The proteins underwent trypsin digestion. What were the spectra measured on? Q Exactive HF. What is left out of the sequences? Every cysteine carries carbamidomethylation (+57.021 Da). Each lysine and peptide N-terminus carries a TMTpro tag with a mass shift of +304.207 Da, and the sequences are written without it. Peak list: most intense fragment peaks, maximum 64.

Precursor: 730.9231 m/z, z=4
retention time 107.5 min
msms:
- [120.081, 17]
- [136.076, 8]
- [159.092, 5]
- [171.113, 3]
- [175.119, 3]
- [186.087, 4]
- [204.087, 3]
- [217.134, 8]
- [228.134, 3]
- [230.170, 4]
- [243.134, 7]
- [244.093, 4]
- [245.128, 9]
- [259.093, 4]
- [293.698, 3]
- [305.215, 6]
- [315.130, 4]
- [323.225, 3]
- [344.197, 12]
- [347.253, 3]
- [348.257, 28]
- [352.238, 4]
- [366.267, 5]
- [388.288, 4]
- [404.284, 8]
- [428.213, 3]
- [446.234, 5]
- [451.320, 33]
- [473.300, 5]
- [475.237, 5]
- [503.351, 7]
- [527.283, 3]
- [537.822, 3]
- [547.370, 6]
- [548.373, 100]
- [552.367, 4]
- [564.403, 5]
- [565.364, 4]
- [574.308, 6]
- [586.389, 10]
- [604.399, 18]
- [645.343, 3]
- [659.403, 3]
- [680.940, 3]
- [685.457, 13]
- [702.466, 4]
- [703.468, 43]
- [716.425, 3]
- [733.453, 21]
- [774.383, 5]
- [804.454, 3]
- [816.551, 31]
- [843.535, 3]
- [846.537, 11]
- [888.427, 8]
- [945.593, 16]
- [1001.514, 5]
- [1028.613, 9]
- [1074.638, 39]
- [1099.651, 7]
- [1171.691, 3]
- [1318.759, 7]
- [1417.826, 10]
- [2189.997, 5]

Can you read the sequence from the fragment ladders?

The neutral mass is 2919.663 Da for the 4+ precursor at m/z 730.9231.

y fragments, read from the C-terminus, starting with one water and one proton (19.018):
y1 451.320: +432.302 = K(+304.21)
y2 548.373: +97.053 = P
y4 733.453: +185.080 = possibly A + N, or G + Q
y5 846.537: +113.084 = L/I
Last y ion to whole peptide (MH+): 2074.13 = a stretch that the mass alone does not identify

b ions read from the N-terminal end; the starting point is a proton (1.007):
b1 404.284: +403.277 = V with the terminal +304.21
b2 503.351: +99.067 = V
b3 604.399: +101.048 = T
b4 703.468: +99.069 = V
b5 816.551: +113.083 = L/I
b6 945.593: +129.042 = E
b7 1074.638: +129.045 = E
b8 1171.691: +97.053 = P
b9 1318.759: +147.068 = F
b10 1417.826: +99.067 = V

The complement of y 846.537 lies 657.31 from b 1417.826: a stretch that the mass alone does not identify

Together the steps give VVTVLEEPFV[657.31]L[185.080]PK, with each open stretch written as its mass. L is written for L/I.

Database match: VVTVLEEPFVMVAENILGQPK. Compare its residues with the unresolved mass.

Gap 657.31 -> MVAENI (657.316)
Gap 185.080 -> GQ (185.080)
Whole peptide: calculated 2919.664 Da, measured 2919.663.

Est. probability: 0.99
Ion assignments:
m/z 451.320: y1 +K
m/z 548.373: y2 +P
m/z 733.453: y4 +GQ
m/z 846.537: y5 +L
m/z 404.284: b1 +V
m/z 503.351: b2 +V
m/z 604.399: b3 +T
m/z 703.468: b4 +V
m/z 816.551: b5 +L
m/z 945.593: b6 +E
m/z 1074.638: b7 +E
m/z 1171.691: b8 +P
m/z 1318.759: b9 +F
m/z 1417.826: b10 +V
m/z 659.403: y3-NH3
m/z 716.425: y4-NH3
m/z 586.389: b3-H2O
m/z 685.457: b4-H2O
m/z 171.113: int VA
m/z 186.087: int GQ
m/z 217.134: int PF-CO
m/z 228.134: int NI
m/z 243.134: int LE
m/z 244.093: int EN
m/z 245.128: int PF
m/z 259.093: int EE
m/z 315.130: int AEN
m/z 344.197: int PFV
m/z 428.213: int AENI
m/z 475.237: int PFVM
m/z 574.308: int PFVMV
m/z 645.343: int PFVMVA
m/z 120.081: Imm-F
m/z 305.215: cleaved tag